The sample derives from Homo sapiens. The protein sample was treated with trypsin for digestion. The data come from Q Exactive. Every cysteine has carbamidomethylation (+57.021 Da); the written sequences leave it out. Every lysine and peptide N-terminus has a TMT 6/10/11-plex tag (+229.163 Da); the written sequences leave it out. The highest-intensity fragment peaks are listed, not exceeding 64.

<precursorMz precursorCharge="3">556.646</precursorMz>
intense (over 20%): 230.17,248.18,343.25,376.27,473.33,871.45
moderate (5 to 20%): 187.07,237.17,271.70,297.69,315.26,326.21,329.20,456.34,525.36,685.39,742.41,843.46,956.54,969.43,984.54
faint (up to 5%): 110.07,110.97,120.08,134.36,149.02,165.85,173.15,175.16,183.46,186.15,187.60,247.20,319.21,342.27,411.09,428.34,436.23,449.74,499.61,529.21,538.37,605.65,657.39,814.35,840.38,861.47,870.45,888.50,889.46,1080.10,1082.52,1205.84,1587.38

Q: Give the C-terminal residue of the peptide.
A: The residue is lysine (K).

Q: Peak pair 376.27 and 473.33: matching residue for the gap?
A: The match is proline (P): gap 97.06, residue mass 97.05.

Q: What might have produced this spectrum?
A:
  ILS[+79.9663]CGELIPK [99%]

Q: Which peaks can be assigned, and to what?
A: 187.07 internal-GE, 230.17 whole tag, 237.17 y2^2, 315.26 a1, 343.25 b1, 376.27 y1, 428.34 a2, 456.34 b2, 473.33 y2, 525.36 b3-H3PO4, 685.39 b4-H3PO4, 742.41 b5-H3PO4, 840.38 b5, 871.45 b6-H3PO4, 969.43 b6, 984.54 b7-H3PO4, 1082.52 b7

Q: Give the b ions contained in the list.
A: b1, b2, b5, b6 and b7.

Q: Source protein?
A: Peptidyl-prolyl cis-trans isomerase G (PPIG, Q13427), residues 171 to 180.

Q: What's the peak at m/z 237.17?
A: For m/z 237.17, the assignment is y2^2: the last 2 residues (PK), charge 2+.

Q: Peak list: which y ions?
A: y1 and y2.